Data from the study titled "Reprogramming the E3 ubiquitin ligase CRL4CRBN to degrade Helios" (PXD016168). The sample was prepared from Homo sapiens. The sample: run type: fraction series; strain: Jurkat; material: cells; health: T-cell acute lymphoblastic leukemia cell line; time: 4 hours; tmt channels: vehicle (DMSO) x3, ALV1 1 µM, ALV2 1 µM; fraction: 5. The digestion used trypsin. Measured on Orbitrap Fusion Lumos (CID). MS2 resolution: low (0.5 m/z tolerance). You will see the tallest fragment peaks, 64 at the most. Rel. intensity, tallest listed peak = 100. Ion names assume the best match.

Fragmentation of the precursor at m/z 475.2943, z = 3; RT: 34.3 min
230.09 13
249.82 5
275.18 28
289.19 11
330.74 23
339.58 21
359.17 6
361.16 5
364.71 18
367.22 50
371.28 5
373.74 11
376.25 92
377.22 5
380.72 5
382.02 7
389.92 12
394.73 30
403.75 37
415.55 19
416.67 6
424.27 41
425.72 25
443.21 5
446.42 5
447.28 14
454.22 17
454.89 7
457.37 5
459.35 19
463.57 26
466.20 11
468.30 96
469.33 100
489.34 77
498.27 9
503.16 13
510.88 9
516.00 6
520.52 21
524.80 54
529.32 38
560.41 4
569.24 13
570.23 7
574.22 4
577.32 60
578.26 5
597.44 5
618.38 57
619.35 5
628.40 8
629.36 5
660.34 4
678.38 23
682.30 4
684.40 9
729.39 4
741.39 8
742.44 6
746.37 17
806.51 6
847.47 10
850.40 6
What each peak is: 376.25 y1 +K[TMT6plex] | 489.34 y2 +L | 618.38 y3 +E | 746.37 y4 +Q | 373.74 y4^2 | 847.47 y5 +T | 424.27 y5^2 | 529.32 y7^2 +PL | 367.22 b1 +[TMT6plex]-H | 577.32 b3 +PL | 289.19 b3^2 | 678.38 b4 +T | 339.58 b4^2 | 806.51 b5 +Q | 403.75 b5^2 | 468.30 b6^2 +E | 524.80 b7^2 +L | 729.39 y4-NH3 | 364.71 y4-H2O^2 | 660.34 b4-H2O | 330.74 b4-H2O^2 | 394.73 b5-H2O^2 | 459.35 b6-H2O^2 | 469.33 p-H2O^3 | 377.22 y1 M+1 | 578.26 b3 M+1 | 619.35 y3 M+1
Suggested sequence: [TMT6plex]-HPLTQELK[TMT6plex]
Match confidence: 99%
Modified residues: a TMT 6/10/11-plex tag on the N-terminus and a TMT 6/10/11-plex tag on K8 | Chemical formula: C59[13C]8H112N14[15N]2O17 | Mass error: +0.7 ppm | Intensity explained: 72% | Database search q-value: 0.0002 | Taxon: Homo sapiens | Precursor neutral mass: 1422.861 Da